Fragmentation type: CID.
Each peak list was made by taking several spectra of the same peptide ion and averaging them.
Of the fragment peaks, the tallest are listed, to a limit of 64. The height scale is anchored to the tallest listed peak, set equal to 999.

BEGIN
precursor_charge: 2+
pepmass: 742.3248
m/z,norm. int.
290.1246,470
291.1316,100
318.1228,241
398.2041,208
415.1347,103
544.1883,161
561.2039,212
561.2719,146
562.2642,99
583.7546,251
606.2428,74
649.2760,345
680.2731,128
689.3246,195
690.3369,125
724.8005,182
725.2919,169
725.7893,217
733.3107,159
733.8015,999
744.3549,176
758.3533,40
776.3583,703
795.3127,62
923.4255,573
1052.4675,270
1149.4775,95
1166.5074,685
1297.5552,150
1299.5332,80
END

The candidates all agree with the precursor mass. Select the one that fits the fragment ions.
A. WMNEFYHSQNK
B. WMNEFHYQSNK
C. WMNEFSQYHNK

C, sequence WMNEFSQYHNK. b and y ions with a match: 9 for A, 9 for B and 13 for C.

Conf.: secure
Matched peaks: 290.1246 is a2, 291.1316 is a2 M+1, 318.1228 is b2, 398.2041 is y3, 415.1347 is b3-NH3, 561.2039 is b4, 561.2719 is y4, 583.7546 is y9++, 649.2760 is y10++, 689.3246 is y5, 690.3369 is y5 M+1, 733.3107 is p-H2O++, 733.8015 is p-NH3++, 758.3533 is y6-H2O, 776.3583 is y6, 795.3127 is b6, 923.4255 is y7, 1052.4675 is y8, 1149.4775 is y9-NH3, 1166.5074 is y9, 1297.5552 is y10